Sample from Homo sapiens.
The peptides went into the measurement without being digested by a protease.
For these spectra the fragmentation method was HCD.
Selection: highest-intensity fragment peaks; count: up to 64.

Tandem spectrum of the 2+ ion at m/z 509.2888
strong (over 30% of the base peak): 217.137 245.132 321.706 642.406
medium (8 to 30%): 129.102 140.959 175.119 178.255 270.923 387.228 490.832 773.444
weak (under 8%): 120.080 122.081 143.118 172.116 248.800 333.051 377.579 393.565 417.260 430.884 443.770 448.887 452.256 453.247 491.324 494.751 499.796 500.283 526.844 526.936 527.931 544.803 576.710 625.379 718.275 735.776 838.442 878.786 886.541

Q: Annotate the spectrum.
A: 175.119 [y1] | 417.260 [y3] | 642.406 [y5] | 321.706 [y5++] | 773.444 [y6] | 387.228 [y6++] | 886.541 [y7] | 443.770 [y7++] | 245.132 [b2] | 625.379 [y5-NH3] | 217.137 [a2] | 500.283 [p-H2O++]

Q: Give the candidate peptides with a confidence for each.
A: MLMPKKNR
Posterior probability: 99%
Alternative assignments: nothing close